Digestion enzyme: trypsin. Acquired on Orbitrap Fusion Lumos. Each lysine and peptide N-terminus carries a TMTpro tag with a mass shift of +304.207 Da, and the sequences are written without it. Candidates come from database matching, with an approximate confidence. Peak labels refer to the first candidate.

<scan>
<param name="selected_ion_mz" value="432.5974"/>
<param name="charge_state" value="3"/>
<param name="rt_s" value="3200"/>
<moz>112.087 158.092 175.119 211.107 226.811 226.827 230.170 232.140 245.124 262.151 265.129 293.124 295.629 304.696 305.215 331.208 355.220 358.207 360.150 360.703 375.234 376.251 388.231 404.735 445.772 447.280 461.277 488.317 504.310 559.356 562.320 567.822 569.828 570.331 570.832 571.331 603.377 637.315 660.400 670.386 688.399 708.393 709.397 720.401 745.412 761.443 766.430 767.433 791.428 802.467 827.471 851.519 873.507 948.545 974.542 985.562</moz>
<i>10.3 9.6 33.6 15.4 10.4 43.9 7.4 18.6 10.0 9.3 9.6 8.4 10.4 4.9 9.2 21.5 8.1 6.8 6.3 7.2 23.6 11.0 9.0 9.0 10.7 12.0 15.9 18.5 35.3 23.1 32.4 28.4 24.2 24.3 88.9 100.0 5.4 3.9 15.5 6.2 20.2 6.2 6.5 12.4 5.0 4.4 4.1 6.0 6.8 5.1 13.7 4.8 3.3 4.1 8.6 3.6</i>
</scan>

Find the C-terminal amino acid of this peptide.
R (arginine).

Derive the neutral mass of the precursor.
By the relation M = (m/z − 1.00728) × 3, M is 1294.770 Da.

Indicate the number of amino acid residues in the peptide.
Residues: 8.

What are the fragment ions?
y1 +R (175.119), y2 +S (262.151), y3 +L (375.234), y4 +I (488.317), y5 +A (559.356), y6 +E (688.399), b2^2 +FR (304.696), b4^2 +EA (404.735), b5^2 +I (461.277), y1-NH3 (158.092), y2-NH3 (245.124), y3-NH3 (358.207), y6-H2O (670.386), y7-NH3 (827.471), b3-NH3 (720.401), b3-NH3^2 (360.703), R-NH3 immonium (112.087), tag ion (305.215)

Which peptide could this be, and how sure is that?
FREAILSR
ID confidence: 99%
Close rivals: none close